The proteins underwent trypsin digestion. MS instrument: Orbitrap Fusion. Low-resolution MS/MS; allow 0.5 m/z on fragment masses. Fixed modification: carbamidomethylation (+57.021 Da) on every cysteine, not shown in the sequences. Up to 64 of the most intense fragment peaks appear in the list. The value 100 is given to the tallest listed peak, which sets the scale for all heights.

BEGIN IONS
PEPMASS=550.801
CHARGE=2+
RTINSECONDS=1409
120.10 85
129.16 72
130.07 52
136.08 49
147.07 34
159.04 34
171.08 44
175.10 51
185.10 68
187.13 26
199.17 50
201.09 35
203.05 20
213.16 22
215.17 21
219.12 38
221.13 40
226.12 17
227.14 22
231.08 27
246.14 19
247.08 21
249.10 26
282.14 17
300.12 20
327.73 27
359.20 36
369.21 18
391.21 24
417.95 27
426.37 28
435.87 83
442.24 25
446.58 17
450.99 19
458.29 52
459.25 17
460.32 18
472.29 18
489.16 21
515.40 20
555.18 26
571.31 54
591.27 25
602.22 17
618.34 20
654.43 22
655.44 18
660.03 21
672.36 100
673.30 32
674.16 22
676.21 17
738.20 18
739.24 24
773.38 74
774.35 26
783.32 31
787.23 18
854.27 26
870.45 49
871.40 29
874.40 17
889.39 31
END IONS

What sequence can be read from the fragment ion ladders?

The precursor at m/z 550.801, charge 2+, has a neutral mass of 1099.587 Da.

y series read C-terminus first; origin at water plus a proton (19.018):
y1 175.10: +156.08 = R
y2 246.14: +71.04 = A
y3 359.20: +113.06 = L/I
y4 458.29: +99.09 = V
y5 571.31: +113.02 = L/I
y6 672.36: +101.05 = T
y7 773.38: +101.02 = T
y8 870.45: +97.07 = P
From: last y ion; to: whole peptide (MH+); difference: 230.14 = a gap, perhaps D + D, or E + T, or M + V

These singly charged ions give only part of the sequence: [230.14]PTTLVLAR. Leu and Ile weigh the same, so both are written L.

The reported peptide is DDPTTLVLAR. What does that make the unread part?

The gap of 230.14 is DD, calculated 230.054.
The peptide's calculated mass is 1099.587 Da.

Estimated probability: 99%
Assigned peaks:
175.10: y1
246.14: y2
359.20: y3
458.29: y4
571.31: y5
672.36: y6
773.38: y7
870.45: y8
435.87: y8^2
231.08: b2
203.05: a2
300.12: a3
459.25: y4 M+1
673.30: y6 M+1
774.35: y7 M+1
871.40: y8 M+1